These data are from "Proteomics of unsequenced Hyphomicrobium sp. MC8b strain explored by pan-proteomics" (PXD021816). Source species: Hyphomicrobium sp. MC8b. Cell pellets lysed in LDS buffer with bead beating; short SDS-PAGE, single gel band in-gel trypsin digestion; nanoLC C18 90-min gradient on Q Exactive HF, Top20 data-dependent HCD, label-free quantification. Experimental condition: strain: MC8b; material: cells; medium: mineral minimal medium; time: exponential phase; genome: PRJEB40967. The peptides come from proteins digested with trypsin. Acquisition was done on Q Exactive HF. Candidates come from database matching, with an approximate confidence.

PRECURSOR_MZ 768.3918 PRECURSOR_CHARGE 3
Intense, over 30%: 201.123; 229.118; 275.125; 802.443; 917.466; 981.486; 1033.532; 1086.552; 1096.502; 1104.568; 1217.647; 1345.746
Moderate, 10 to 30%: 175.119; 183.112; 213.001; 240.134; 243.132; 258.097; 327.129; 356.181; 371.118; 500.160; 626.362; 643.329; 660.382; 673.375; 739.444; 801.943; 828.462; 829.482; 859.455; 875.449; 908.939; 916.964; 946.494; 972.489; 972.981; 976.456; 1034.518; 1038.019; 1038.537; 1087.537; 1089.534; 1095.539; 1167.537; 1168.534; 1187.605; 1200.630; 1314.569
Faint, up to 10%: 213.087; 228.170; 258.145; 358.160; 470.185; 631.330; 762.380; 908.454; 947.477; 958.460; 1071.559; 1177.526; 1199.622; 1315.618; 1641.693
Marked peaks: y7 = 875.449 | y8 = 946.494 | y9 = 1033.532 | y10 = 1104.568 | y11 = 1217.647 | y12 = 1345.746 | y12++ = 673.375 | y15++ = 801.943 | y16++ = 859.455 | y17++ = 916.964 | y18++ = 981.486 | y19++ = 1038.019 | y20++ = 1095.539 | b2 = 229.118 | b10 = 1086.552 | b11 = 1199.622 | y2-H2O = 258.145 | y10-NH3 = 1087.537 | y11-NH3 = 1200.630 | y17-NH3++ = 908.454 | y18-H2O++ = 972.489 | y18-NH3++ = 972.981 | a2 = 201.123 | precursor-H2O+++ = 762.380 | int VK = 228.170 | int IE = 243.132 | int DIE = 358.160 | y15++ M+1 = 802.443 | y17++ M+1 = 917.466
Candidates:
1. IDIEDDGTVKIASANRESIEK - very likely, 90%
Elemental formula: C96H163N27O38 | Matched intensity: 61% | Cleavages seen: 12 of 20 | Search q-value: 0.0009 | Measured neutral mass: 2302.154 Da